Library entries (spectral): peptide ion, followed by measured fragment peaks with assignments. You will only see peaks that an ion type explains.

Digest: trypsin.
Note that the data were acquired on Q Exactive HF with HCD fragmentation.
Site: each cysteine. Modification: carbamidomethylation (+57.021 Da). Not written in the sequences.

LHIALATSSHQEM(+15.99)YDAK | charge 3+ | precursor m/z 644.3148
157.133   37 [int(IA-CO)]
185.128   84 [int(IA)]
200.139   37 [y(2)-H2O]
201.123   18 [y(2)-NH3]
218.150   348 [y(2)]
223.155   255 [a(2)]
251.150   999 [b(2)]
256.165   23 [int(ALA)]
298.213   45 [int(IAL)]
333.177   52 [y(3)]
364.234   274 [b(3)]
435.272   82 [b(4)]
496.240   23 [y(4)]
519.222   26 [y(8)++]
548.355   38 [b(5)]
606.622   102 [y(16)+++]
619.391   22 [b(6)]
624.774   22 [y(11)-CH4SO++]
638.310   18 [precursor-H2O+++]
656.778   44 [y(11)++]
660.297   18 [y(12)-CH4SO++]
660.799   23 [y(12)-CH4SO++ isotope]
692.297   48 [y(12)++]
716.838   19 [y(13)-CH4SO++]
717.341   23 [y(13)-CH4SO++ isotope]
748.838   70 [y(13)++]
752.359   103 [y(14)-CH4SO++]
772.323   42 [y(6)]
775.350   19 [y(14)-H2O++]
775.849   20 [y(14)-NH3++]
784.358   184 [y(14)++]
808.901   92 [y(15)-CH4SO++]
831.891   19 [y(15)-H2O++]
832.391   23 [y(15)-NH3++]
836.374   32 [y(7)-CH4SO]
840.898   237 [y(15)++]
857.398   25 [b(15)++]
857.898   35 [b(15)++ isotope]
883.351   18 [y(7)-NH3]
900.379   53 [y(7)]
1037.430   33 [y(8)]
1124.464   38 [y(9)]
1147.496   22 [y(10)-CH4SO]
1211.504   40 [y(10)]
1248.543   22 [y(11)-CH4SO]
1312.540   36 [y(11)]
P(correct): 99%

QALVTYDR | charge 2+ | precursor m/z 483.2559
172.108   143 [a(2)]
175.119   407 [y(1)]
182.092   317 [b(2)-H2O]
183.076   52 [b(2)-NH3]
185.165   86 [int(LV-CO)]
200.103   151 [b(2)]
201.123   33 [int(VT)]
213.160   36 [int(LV)]
273.119   40 [y(2)-NH3]
290.146   39 [y(2)]
295.176   134 [b(3)-H2O]
296.161   120 [b(3)-NH3]
313.186   121 [b(3)]
394.246   55 [b(4)-H2O]
395.229   38 [b(4)-NH3]
436.182   28 [y(3)-NH3]
453.210   225 [y(3)]
474.252   596 [precursor-H2O++]
537.231   28 [y(4)-NH3]
554.257   999 [y(4)]
653.326   556 [y(5)]
766.410   614 [y(6)]
773.380   31 [b(7)-H2O]
837.448   113 [y(7)]
P(correct): 99%

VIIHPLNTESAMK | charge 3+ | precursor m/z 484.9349
185.165   597 [a(2)]
213.160   126 [b(2)]
278.153   63 [y(2)]
325.188   54 [int(PLN)]
349.191   31 [y(3)]
364.234   241 [int(IIH)]
436.223   136 [y(4)]
463.302   58 [b(4)]
495.750   77 [y(9)++]
555.275   135 [y(10)-H2O++]
564.280   154 [y(10)++]
565.264   64 [y(5)]
611.815   23 [y(11)-H2O++]
620.822   48 [y(11)++]
666.312   70 [y(6)]
677.366   67 [y(12)++]
780.357   117 [y(7)]
893.439   52 [y(8)]
972.481   87 [y(9)-H2O]
990.493   999 [y(9)]
P(correct): 99%